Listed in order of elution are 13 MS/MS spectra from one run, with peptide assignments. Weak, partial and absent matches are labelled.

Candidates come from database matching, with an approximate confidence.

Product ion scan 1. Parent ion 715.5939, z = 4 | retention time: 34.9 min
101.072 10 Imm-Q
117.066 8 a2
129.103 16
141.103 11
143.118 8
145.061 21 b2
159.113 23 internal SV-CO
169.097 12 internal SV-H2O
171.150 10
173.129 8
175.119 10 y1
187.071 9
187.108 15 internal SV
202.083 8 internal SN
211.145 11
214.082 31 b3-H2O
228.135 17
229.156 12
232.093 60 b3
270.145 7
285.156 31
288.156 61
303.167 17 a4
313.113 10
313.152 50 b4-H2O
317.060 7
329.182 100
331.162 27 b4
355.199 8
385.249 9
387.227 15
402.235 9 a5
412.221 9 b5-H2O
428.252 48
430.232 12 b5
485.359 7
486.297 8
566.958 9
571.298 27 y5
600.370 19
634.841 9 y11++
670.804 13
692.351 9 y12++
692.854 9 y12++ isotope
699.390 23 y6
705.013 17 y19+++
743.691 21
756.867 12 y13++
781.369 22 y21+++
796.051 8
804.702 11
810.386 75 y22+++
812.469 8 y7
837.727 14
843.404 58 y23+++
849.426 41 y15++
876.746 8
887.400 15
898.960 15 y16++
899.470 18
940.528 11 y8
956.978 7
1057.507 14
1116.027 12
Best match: SGSVVSNDSNDVGKEDQEAQIKGHTTR selected as M+1, probability 0.80; else SGSVVSNDSN[Deamidated]DVGKEDQEAQIKGHTTR, probability 0.15
Observed mass: 2858.346 Da (M+1 peak)

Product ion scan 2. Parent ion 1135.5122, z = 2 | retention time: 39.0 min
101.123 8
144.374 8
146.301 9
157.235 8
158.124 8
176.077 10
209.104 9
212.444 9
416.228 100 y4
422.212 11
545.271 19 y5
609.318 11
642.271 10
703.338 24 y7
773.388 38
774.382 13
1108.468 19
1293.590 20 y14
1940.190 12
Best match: TGGSSSSINGQGQGGGSFSAEPGSR selected as M+1, probability 0.60
Observed mass: 2269.010 Da (M+1 peak)

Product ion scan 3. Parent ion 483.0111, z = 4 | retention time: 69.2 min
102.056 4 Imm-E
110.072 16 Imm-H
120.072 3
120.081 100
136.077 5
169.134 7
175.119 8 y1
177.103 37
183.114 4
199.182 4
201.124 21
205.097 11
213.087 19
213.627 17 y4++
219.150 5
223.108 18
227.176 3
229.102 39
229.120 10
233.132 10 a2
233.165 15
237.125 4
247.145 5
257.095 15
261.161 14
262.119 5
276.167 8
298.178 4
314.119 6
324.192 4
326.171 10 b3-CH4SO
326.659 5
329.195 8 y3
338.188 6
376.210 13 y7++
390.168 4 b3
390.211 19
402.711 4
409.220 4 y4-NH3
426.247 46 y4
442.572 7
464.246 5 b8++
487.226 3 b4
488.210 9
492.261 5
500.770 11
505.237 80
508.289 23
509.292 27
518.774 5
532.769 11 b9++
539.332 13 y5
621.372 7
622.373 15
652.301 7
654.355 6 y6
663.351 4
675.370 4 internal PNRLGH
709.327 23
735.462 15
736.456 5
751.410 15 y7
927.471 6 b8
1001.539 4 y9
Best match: M[Oxidation]LEPNRLGHIPDLPGPR selected as M+1, probability 0.99
PTMs: oxidation on M1 | Backbone bonds with an ion: 10 of 16 | Observed mass: 1928.015 Da (M+1 peak) | Order not fixed by the main ion series: M1-E3, N5-G8, G15-P16

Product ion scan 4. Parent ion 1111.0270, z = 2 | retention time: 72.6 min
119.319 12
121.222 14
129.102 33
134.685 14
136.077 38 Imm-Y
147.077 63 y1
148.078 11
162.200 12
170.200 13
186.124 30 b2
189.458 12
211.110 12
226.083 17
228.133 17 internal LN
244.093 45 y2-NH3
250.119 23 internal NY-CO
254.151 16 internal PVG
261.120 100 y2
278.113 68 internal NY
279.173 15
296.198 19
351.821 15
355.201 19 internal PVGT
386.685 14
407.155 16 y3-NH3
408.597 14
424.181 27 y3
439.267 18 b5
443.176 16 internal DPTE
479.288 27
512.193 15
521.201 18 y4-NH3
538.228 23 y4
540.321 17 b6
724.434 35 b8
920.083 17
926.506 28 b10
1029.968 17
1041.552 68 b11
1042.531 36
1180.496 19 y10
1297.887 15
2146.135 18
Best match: GKPVGTIAAMDPTEDSLNYNQ, probability 0.99
PTMs: none | Backbone bonds with an ion: 10 of 20 | Observed mass: 2220.039 Da | Order not fixed by the main ion series: G1-K2, P3-G5, I7-A8, A9-M10, P12-L17

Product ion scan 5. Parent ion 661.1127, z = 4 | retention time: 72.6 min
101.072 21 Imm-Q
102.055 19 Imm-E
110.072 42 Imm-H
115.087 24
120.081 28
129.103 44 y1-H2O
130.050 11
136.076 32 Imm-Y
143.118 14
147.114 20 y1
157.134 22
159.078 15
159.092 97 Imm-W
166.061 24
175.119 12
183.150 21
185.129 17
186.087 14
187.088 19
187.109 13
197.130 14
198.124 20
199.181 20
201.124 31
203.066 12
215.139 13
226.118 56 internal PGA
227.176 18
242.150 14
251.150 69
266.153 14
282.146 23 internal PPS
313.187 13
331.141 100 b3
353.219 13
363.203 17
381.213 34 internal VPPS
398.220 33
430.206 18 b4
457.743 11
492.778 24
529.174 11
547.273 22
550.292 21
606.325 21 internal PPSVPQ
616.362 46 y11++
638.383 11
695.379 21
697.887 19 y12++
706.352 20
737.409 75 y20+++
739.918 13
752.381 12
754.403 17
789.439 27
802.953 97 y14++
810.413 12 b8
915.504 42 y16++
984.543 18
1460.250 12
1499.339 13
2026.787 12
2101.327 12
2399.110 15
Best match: SGWVPPSVPQPIYPGAHEAIRRPK selected as M+2, probability 0.90
PTMs: none | Backbone bonds with an ion: 7 of 23 | Observed mass: 2640.422 Da (M+2 peak) | Order not fixed by the main ion series: S1-W3, P5-V8, P9-Q10, P11-I12, P14-P23

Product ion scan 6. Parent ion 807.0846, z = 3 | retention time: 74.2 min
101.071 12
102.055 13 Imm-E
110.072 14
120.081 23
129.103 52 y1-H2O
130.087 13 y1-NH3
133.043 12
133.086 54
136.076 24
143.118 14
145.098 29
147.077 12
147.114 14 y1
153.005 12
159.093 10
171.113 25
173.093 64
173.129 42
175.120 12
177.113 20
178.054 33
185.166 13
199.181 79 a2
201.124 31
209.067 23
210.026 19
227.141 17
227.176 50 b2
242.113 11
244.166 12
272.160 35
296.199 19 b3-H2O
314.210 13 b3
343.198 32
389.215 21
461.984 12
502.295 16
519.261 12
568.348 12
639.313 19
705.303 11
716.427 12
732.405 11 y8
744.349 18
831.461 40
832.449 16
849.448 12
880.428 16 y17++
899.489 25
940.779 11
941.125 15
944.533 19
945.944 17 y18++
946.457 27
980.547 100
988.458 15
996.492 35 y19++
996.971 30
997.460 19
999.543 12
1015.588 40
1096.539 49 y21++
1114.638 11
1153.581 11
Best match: LLSLTMDELDRANVDASGGANKK selected as M+1, probability 0.90
PTMs: none | Backbone bonds with an ion: 7 of 22 | Observed mass: 2418.232 Da (M+1 peak) | Order not fixed by the main ion series: D7-D15, A16-K22

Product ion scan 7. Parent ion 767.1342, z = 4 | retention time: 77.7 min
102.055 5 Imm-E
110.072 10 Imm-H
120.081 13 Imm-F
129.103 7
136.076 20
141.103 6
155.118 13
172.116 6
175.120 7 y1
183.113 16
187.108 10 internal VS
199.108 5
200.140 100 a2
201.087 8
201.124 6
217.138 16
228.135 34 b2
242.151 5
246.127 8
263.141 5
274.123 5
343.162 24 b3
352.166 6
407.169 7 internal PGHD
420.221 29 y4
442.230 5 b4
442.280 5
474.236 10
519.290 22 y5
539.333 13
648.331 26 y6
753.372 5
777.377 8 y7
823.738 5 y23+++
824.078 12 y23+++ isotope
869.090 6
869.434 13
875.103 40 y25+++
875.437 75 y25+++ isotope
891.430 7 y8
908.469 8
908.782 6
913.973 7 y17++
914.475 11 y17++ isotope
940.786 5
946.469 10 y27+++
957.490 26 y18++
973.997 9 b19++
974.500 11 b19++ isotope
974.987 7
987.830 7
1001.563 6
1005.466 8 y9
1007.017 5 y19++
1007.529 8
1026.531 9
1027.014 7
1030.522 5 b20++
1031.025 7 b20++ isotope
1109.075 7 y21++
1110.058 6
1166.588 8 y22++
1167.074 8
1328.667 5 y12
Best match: NIDVPGHDGFVSGAVRDPLLNNEEVGSTR selected as M+1, probability 0.99
PTMs: none | Backbone bonds with an ion: 18 of 28 | Observed mass: 3064.508 Da (M+1 peak) | Order not fixed by the main ion series: N1-I2, P5-G6, G9-F10, G13-D17, P18-L19, G26-T28

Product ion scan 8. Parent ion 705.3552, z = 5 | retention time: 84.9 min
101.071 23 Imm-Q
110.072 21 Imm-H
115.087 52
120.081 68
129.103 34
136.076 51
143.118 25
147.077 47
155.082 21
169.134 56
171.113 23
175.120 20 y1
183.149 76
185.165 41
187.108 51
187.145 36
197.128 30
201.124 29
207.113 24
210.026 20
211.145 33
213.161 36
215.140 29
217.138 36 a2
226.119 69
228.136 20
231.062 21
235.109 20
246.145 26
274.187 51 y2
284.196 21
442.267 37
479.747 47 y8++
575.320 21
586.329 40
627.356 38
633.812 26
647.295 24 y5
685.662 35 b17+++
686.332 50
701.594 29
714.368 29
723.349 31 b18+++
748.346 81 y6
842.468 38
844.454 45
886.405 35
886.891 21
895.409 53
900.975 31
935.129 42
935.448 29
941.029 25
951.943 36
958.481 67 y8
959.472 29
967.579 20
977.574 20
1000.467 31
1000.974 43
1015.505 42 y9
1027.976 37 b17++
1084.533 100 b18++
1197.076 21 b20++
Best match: LMTELERLEKEAHTEEDLPQIGPITEEDVR selected as M+2, probability 0.85
PTMs: none | Backbone bonds with an ion: 9 of 29 | Observed mass: 3521.740 Da (M+2 peak) | Order not fixed by the main ion series: L1-D17, P19-Q20, P23-I24, E26-D28

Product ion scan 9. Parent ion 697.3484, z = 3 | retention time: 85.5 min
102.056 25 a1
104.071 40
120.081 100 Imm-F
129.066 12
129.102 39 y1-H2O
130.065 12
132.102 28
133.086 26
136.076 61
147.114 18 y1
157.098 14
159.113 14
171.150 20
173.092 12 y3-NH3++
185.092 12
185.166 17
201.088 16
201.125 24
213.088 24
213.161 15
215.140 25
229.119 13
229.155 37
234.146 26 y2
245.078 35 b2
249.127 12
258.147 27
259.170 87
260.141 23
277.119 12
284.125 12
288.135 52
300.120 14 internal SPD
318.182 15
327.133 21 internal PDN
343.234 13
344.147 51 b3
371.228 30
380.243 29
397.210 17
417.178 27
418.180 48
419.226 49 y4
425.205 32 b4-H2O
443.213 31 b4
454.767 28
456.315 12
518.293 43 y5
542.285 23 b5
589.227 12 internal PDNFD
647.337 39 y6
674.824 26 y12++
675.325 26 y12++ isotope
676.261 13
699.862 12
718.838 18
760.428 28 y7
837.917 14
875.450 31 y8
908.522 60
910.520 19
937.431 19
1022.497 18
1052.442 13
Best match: EDVVVLSPDNFDLEVGQSK, probability 0.99
PTMs: none | Backbone bonds with an ion: 12 of 18 | Observed mass: 2089.023 Da | Order not fixed by the main ion series: E1-D2, L6-S7, P8-F11, G16-Q17

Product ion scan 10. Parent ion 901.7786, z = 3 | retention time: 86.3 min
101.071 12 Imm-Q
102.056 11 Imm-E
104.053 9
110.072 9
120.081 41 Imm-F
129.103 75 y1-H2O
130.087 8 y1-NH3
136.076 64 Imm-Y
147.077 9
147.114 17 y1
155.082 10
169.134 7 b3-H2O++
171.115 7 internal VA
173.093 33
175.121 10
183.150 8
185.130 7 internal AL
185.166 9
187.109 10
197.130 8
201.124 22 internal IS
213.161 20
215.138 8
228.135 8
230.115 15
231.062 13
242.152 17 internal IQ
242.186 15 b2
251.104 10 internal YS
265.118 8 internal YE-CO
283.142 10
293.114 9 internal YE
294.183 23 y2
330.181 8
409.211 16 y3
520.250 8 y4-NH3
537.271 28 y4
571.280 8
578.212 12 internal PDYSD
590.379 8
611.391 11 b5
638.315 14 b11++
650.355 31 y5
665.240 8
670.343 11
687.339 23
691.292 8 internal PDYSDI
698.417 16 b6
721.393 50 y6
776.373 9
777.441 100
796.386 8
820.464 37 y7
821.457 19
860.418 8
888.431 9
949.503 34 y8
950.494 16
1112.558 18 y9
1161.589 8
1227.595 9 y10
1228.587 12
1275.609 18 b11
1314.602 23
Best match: LKIQQSPDYSDISDYEVALQDFK selected as M+1, probability 0.99
PTMs: none | Backbone bonds with an ion: 14 of 22 | Observed mass: 2702.314 Da (M+1 peak) | Order not fixed by the main ion series: L1-K2, I3-Q5, P7-D11, I12-S13

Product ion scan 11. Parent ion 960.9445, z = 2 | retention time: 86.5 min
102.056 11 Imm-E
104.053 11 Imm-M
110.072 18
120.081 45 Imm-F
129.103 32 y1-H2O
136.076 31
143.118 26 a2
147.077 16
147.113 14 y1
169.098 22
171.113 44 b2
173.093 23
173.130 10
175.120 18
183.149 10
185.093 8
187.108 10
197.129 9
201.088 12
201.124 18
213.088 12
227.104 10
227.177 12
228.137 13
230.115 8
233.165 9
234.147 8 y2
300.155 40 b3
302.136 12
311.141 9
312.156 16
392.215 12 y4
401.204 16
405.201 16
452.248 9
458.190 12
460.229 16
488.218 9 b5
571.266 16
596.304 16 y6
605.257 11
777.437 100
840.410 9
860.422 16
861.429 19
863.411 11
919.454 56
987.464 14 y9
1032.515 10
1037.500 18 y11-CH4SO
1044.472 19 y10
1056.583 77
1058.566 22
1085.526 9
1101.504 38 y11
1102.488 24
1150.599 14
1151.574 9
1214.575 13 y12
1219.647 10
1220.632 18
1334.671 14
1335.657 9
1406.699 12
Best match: GLEMGSMLGGPM[Oxidation]FGFGTSK selected as M+1, probability 0.99
PTMs: oxidation on M12 | Backbone bonds with an ion: 11 of 18 | Observed mass: 1919.874 Da (M+1 peak) | Order not fixed by the main ion series: G1-L2, M4-G5, S6-M7, P11-F13, G14-F15, G16-T17

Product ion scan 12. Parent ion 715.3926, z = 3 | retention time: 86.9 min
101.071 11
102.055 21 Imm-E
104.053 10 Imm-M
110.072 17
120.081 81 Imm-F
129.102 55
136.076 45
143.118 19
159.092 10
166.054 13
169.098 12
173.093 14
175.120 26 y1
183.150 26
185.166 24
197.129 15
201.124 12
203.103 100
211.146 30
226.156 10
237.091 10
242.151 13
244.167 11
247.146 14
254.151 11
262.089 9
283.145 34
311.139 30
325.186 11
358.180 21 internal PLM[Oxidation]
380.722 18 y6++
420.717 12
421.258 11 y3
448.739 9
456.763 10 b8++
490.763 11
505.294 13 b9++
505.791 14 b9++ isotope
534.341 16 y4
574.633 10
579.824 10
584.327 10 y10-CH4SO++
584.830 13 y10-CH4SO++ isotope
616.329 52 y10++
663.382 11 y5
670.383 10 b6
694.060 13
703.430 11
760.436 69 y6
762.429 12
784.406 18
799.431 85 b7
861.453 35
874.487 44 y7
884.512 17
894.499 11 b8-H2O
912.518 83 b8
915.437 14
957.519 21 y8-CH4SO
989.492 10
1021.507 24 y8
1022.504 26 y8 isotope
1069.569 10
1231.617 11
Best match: ALRESIELPLM[Oxidation]NPELFVR selected as M+1, probability 0.99
PTMs: oxidation on M11 | Backbone bonds with an ion: 11 of 17 | Observed mass: 2143.156 Da (M+1 peak) | Order not fixed by the main ion series: A1-I6, F16-V17

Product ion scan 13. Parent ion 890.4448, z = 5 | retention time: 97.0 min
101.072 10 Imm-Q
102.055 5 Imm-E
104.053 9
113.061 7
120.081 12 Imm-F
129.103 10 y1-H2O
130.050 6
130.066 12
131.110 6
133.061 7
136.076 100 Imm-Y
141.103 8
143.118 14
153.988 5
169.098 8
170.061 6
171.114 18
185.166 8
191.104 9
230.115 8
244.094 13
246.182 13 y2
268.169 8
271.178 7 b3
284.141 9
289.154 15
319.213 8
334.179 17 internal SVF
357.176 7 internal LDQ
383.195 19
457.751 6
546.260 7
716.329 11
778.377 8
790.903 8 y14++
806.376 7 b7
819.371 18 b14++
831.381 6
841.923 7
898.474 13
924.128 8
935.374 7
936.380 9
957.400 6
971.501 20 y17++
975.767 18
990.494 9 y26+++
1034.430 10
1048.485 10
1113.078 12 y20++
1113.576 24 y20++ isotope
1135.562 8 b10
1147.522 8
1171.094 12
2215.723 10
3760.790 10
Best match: KAAFEC[Carbamidomethyl]VDTLLDNC[Carbamidomethyl]LDQIDPSVFITPHLLSGLSDHYDVK selected as M+2, probability 0.60
Observed mass: 4447.188 Da (M+2 peak)

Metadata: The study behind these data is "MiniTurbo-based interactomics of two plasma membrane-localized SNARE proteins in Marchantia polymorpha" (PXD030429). Sample organism: Marchantia polymorpha. Protease used: trypsin. Precursors were fragmented using HCD; instrument: Q Exactive.